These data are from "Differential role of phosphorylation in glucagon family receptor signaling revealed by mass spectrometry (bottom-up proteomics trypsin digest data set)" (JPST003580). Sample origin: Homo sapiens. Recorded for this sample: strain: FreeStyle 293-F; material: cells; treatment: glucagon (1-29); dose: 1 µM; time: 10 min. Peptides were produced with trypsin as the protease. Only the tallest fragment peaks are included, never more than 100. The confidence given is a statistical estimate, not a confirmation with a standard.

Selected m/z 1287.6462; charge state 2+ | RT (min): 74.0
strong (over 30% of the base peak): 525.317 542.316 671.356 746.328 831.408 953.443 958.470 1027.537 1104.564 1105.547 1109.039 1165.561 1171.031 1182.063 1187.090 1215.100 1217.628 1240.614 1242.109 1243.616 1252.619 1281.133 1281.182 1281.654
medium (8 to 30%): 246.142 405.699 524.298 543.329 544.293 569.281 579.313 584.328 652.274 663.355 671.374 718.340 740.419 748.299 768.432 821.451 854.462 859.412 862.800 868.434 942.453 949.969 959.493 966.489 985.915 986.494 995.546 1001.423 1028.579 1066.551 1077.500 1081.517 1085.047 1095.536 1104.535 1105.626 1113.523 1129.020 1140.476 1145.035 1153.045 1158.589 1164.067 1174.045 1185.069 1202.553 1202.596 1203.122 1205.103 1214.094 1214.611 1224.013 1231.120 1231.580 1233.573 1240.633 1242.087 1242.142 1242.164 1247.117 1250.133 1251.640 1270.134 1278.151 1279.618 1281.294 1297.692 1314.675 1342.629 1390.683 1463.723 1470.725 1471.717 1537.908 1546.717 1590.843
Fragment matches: y3 +VGA (246.142); y6 +YGI (579.313); y8 +EL (821.451); y11 +PAD (1104.564); y12 +F (1251.640); b5 (542.316); b6 +E (671.356); b10 (1113.523); b13 +PLF (1470.725); b5-H2O (524.298); b9-H2O (966.489); b10-H2O (1095.536); b13 M+1 (1471.717)
Possible identities: {"LDVTIEPSEEPLFPADELYGIVGA": "90%"}
Mass error: -0.4 ppm
Explained intensity: 17%
Backbone bonds with an ion: 8 of 23
Measured neutral mass: 2573.278 Da